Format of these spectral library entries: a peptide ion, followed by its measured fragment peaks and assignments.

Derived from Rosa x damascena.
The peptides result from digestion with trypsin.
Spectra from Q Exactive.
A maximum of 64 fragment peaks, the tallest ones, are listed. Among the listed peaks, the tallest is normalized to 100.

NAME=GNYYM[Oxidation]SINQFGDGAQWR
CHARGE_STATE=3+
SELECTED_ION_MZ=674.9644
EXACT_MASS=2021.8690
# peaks
789.365 [100] y7
120.081 [97] imm(F)
159.092 [92] imm(W)
850.407 [78]
617.316 [64] y5
136.076 [58] imm(Y)
608.278 [47]
936.434 [41] y8
102.055 [35]
931.560 [30]
721.364 [29]
101.071 [28] imm(Q)
129.103 [27]
732.348 [25] y6
1060.606 [24]
1092.532 [24]
690.418 [23]
175.119 [23] y1
172.072 [21] b2
130.065 [19]
818.476 [19]
243.135 [19]
215.139 [17]
243.109 [17] internal NQ
335.136 [17] b3
963.489 [17]
361.195 [16] y2
147.113 [16]
110.072 [15]
167.093 [14]
173.128 [14] internal SI-CO
801.454 [13]
489.257 [13] y3
216.099 [12]
1173.693 [12]
132.080 [12]
258.161 [11]
758.442 [10]
362.237 [10]
771.354 [10] y7-H2O
1064.495 [10] y9
201.124 [10] internal SI
1061.592 [9]
171.150 [9]
1072.505 [9]
425.707 [9]
202.083 [9]
226.083 [9]
127.051 [9]
174.055 [9]
453.178 [9]
722.356 [9]
290.114 [8]
479.236 [8]
130.087 [8]
146.060 [8]
560.294 [8] y4
1042.576 [8]
129.066 [8] internal GA
1178.507 [8]
230.080 [8]
793.374 [8]
228.135 [7] internal IN
959.423 [7]
//
Probability correct: 99%

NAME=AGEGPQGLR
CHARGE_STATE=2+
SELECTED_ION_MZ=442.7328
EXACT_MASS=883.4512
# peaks
714.390 [100]
627.357 [67] y6
143.082 [64]
171.076 [56]
570.336 [45] y5
129.102 [38]
414.223 [31]
471.232 [28]
175.119 [27] y1
542.305 [25]
285.672 [20] y5 2+
345.225 [16] y3
348.693 [16]
400.193 [16]
473.283 [16] y4
110.072 [16]
742.351 [16]
187.144 [15]
330.225 [14]
258.108 [12] b3
240.098 [11] b3-H2O
101.071 [10] a2
383.215 [10]
102.056 [10] imm(E)
213.087 [9]
224.103 [9]
512.255 [8]
584.313 [8]
641.300 [8]
158.093 [8] y1-NH3
670.393 [7]
556.318 [7]
297.119 [7] b4-H2O
335.702 [7]
201.087 [7]
239.095 [6]
155.081 [6]
696.374 [5]
212.104 [5]
246.158 [5]
543.297 [5]
685.365 [3]
145.061 [3]
173.092 [3]
136.076 [3]
183.113 [3]
112.087 [3] imm(R-NH3)
115.087 [3]
369.139 [3]
140.143 [3]
272.135 [3]
392.108 [3]
371.678 [3]
697.362 [3]
227.153 [3]
425.215 [3]
147.113 [3]
183.077 [3]
230.114 [3] a3
240.133 [2]
200.601 [2]
610.330 [2] y6-NH3
648.133 [2]
363.219 [2]
//
Probability correct: 98%

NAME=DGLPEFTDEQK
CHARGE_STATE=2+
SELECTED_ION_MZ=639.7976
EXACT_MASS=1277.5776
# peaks
993.455 [100] y8
497.231 [71] y8 2+
767.357 [52] y6
227.103 [34] internal PE
896.399 [30] y7
199.108 [26] internal PE-CO
258.145 [24] a3
620.290 [19] y5
173.056 [15] b2
129.102 [14] y1-H2O
590.245 [13] internal PEFTD
679.859 [12]
275.171 [10] y2
519.241 [10] y4
147.113 [10] y1
286.139 [9] b3
374.171 [9] internal PEF
847.342 [8]
321.130 [8]
719.287 [8] internal PEFTDE
386.204 [8] y3-H2O
404.214 [6] y3
878.388 [6] y7-H2O
178.054 [6]
976.426 [6] y8-NH3
488.225 [5] y8-H2O 2+
130.086 [5] y1-NH3
257.161 [5] y2-H2O
120.081 [5] imm(F)
110.072 [5]
975.440 [5] y8-H2O
110.386 [4]
341.192 [4]
701.276 [3]
101.072 [3] imm(Q)
572.235 [3]
475.225 [2]
493.192 [2] internal EFTD
110.378 [2]
136.076 [2]
445.164 [2]
162.042 [2]
426.249 [2]
474.184 [2] internal TDEQ
175.120 [2]
621.262 [2]
145.061 [2] a2
736.307 [2]
648.193 [2]
401.098 [2]
1038.695 [2]
749.337 [2]
830.322 [2]
201.123 [2]
244.129 [2]
245.076 [1] internal DE
369.177 [1]
599.126 [1]
223.156 [1]
617.264 [1]
251.151 [1]
249.123 [1] internal FT
240.136 [1]
294.181 [1]
//
Probability correct: 99%

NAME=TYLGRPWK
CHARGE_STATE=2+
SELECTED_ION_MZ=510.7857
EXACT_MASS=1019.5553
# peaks
237.124 [100] a2
756.452 [71] y6
643.368 [36] y5
265.118 [23] b2
136.076 [17] imm(Y)
628.357 [11]
129.103 [6] y1-H2O
460.261 [6] y7 2+
147.113 [6] y1
919.513 [6] y7
378.729 [6] y6 2+
249.160 [6] internal YL-CO
101.072 [6]
327.213 [5] internal LGR
120.081 [5]
130.087 [5] y1-NH3
234.145 [5]
739.426 [5] y6-NH3
515.274 [5]
193.097 [4]
192.103 [4]
501.779 [3] parent-H2O 2+
430.246 [3] y3
197.130 [3]
846.465 [3] a7
591.325 [3] b5
874.454 [3] b7
219.113 [2]
110.072 [2]
175.119 [2]
626.342 [2] y5-NH3
215.139 [2]
102.055 [2]
178.053 [2]
210.026 [2]
333.191 [2] y2
501.267 [2]
738.432 [2]
214.130 [2] internal GR
166.087 [2]
277.154 [2] internal YL
625.353 [1]
756.564 [1]
//
Probability correct: 99%

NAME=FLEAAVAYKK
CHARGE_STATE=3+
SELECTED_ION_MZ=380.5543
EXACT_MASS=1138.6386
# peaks
120.081 [100] imm(F)
129.102 [48] y1-H2O
136.076 [38] imm(Y)
363.101 [34]
509.307 [23] y4
233.165 [21] a2
215.139 [13] internal LE-CO
193.097 [13]
252.033 [12]
140.144 [12]
243.134 [10] internal LE
549.351 [10]
438.273 [10] y3
608.376 [9] y5
130.087 [9] y1-NH3
750.447 [9] y7
147.113 [9] y1
679.415 [9] y6
175.119 [8]
183.150 [8]
102.056 [8] imm(E)
275.208 [8] y2
533.282 [8]
292.166 [8] internal YK
631.338 [8] b6
662.435 [7]
173.093 [7] internal EA-CO
431.244 [7] y8-H2O 2+
110.072 [6]
199.181 [6]
212.003 [6]
269.060 [6]
261.160 [5] b2
178.054 [3]
272.125 [3] internal EAA
360.168 [3]
266.185 [3]
143.118 [3] internal AV-CO
231.055 [3]
155.082 [3]
267.145 [3]
103.055 [3]
773.436 [3]
151.123 [3]
171.112 [2] internal AV
879.492 [2] y8
347.145 [2]
119.049 [2]
314.171 [2] internal LEA
162.035 [2]
461.237 [2] b4
648.174 [2]
460.274 [2]
160.043 [2]
647.360 [2]
353.179 [2]
249.065 [2]
671.430 [2]
161.981 [2]
321.091 [2]
173.129 [2]
313.188 [2] internal AAVA
226.119 [2]
201.087 [2] internal EA
//
Probability correct: 99%

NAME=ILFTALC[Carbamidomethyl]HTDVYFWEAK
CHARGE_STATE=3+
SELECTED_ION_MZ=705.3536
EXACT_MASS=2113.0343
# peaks
199.181 [100] a2
120.081 [61] imm(F)
227.176 [45] b2
218.150 [35] y2
129.102 [34] y1-H2O
944.944 [27] y15 2+ isotope
159.092 [25] imm(W)
147.113 [25] y1
1158.551 [21] y9
302.150 [21] internal FTA-H2O
944.436 [19] y15 2+
533.272 [18] y4
136.076 [18] imm(Y)
870.904 [15] y14 2+
680.348 [15] y5
130.087 [14] y1-NH3
1295.605 [14] y10
843.398 [13] y6
185.129 [12] internal AL
110.072 [12] imm(H)
130.065 [12]
329.182 [11] y3-H2O
157.134 [11] internal AL-CO
201.123 [11] y2-NH3
200.140 [10] y2-H2O
1045.467 [10]
347.193 [10] y3
820.379 [10] y13 2+
221.129 [10] internal FT-CO
1208.555 [10]
1355.620 [10]
102.055 [10] imm(E)
1455.613 [9] y11
785.371 [9]
728.319 [9] y11 2+
175.120 [8]
231.114 [8] internal FT-H2O
320.162 [8] internal FTA
249.124 [8] internal FT
1057.488 [8] y8
101.072 [7]
648.304 [7] y10 2+
1000.984 [7] y16 2+
946.408 [6]
942.466 [6] y7
863.461 [6]
133.043 [6] imm(C(cam))
862.404 [6] y14-NH3 2+
1356.588 [6]
173.093 [6] internal TA
275.208 [6]
233.165 [6] internal LF-CO
210.026 [6]
228.135 [6]
215.140 [6]
1209.541 [5]
261.161 [5] internal LF
159.078 [5]
975.494 [5]
639.808 [5]
178.053 [5]
133.086 [4]
415.233 [4]
173.056 [3]
//
Probability correct: 99%